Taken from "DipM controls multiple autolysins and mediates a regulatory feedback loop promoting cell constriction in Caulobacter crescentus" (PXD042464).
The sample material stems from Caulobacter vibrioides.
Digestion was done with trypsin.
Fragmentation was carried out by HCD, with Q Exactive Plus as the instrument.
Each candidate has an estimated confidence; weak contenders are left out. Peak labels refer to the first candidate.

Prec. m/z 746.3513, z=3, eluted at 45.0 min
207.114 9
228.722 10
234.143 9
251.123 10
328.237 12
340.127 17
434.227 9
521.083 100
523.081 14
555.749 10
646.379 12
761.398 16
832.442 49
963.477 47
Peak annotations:
ion	m/z
y2	234.143
y4	434.227
y6	646.379
y7	761.398
y8	832.442
y9	963.477
b3	340.127
b11-17^2	555.749
Candidate: SDHIKDGTDASFMADVIEASK (fairly confident, 90%)
Mods: none; Elemental formula: C94H149N25O36S; Precursor mass error: +0.1 ppm; Cleavages seen: 7 of 20; Protein match: Thioredoxin (CCNA_00109, A0A0H3C5Z7); Order not fixed by the main ion series: S1-H3, I4-F12, V16-I17, E18-A19, S20-K21